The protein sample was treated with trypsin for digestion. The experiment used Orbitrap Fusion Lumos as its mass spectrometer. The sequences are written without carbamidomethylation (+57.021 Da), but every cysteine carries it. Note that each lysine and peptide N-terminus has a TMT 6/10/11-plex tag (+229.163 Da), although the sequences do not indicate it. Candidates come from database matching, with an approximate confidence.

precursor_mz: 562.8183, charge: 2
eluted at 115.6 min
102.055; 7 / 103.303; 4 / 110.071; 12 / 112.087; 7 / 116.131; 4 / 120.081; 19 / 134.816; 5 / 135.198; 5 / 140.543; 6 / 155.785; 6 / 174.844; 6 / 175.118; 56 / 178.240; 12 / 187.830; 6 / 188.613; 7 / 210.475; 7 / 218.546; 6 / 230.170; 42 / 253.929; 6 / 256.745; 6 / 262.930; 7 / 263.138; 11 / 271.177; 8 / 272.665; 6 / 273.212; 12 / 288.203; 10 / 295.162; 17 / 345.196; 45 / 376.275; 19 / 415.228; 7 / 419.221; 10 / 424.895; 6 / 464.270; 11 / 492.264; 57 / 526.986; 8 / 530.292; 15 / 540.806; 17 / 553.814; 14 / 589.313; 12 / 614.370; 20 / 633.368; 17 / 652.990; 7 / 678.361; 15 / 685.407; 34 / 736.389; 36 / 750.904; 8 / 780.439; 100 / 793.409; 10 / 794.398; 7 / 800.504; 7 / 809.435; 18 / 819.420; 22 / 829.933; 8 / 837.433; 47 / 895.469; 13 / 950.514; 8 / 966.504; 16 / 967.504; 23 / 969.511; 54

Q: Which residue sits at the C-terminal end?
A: That is arginine (R).

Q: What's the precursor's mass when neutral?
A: In daltons, 1123.622, from (m/z − 1.00728) × 2.

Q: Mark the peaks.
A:
- y1, 175.118
- y2, 288.203
- y5, 633.368
- y6, 780.439
- b1, 345.196
- b2, 492.264
- b3, 589.313
- b4, 736.389
- b5, 837.433
- b6, 950.514
- y2-NH3, 271.177
- b5-H2O, 819.420
- a2, 464.270
- a5, 809.435
- precursor-H2O++, 553.814
- Imm-R-NH3, 112.087
- Imm-F, 120.081
- intact tag, 230.170

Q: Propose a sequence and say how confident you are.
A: DFPFTIR, 99%

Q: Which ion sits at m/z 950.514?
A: Ion: b6. m/z: 950.514. Corresponds to the first 6 residues (DFPFTI), charge 1+.

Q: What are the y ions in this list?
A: y1, y2, y5 and y6.

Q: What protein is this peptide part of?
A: polyribonucleotide nucleotidyltransferase (PNPT1, A0ABI7VQZ0), residues 449 to 455.

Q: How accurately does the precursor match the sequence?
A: By calculation the m/z is 562.8187, which means an error of -0.7 ppm.